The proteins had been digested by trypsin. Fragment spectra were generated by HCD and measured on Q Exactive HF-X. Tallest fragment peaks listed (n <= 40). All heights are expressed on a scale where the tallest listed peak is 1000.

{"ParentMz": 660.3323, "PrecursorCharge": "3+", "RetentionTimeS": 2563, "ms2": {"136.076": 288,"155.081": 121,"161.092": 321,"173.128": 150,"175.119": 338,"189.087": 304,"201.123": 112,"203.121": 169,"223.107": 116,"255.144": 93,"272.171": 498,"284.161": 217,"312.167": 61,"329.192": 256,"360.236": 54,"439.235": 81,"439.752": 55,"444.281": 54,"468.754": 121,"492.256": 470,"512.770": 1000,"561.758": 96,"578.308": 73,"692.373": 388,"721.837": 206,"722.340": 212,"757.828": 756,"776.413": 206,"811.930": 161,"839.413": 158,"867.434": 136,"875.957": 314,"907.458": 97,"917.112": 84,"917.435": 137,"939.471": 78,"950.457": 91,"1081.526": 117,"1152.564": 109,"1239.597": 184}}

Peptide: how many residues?
The peptide is 19 residues long.

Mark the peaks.
136.076: imm(Y), 155.081: internal GP, 161.092: a2, 173.128: internal SL-CO, 175.119: y1, 189.087: b2, 201.123: internal SL, 255.144: y2-NH3, 272.171: y2, 284.161: b3-H2O, 312.167: y3-NH3, 329.192: y3, 492.256: y4, 692.373: y6, 839.413: y16^2, 907.458: y8, 939.471: y18^2, 1081.526: y10, 1152.564: y11, 1239.597: y12

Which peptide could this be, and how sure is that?
TSLTSLHSASSNTSLYGPR
Match confidence: near certain